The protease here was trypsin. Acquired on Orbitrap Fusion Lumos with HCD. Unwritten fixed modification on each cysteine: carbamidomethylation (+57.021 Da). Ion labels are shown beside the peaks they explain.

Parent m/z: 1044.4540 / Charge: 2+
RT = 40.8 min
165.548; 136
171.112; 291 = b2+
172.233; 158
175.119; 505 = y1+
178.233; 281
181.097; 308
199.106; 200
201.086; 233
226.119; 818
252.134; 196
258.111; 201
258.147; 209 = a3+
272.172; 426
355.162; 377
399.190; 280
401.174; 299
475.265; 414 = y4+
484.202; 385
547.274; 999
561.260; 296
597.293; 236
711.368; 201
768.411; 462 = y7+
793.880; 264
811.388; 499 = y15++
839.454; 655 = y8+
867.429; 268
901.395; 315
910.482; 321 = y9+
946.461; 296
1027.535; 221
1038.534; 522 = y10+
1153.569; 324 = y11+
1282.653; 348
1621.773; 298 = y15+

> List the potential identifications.
  IGDT(+79.97)PNQEDQAAGHVTQAR | 90%

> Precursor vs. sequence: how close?
Compared with the calculated m/z (1044.4607), the error amounts to -6.5 ppm.

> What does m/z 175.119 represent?
You are looking at y1+ at m/z 175.119, which corresponds to the last residue (R), charge 1+.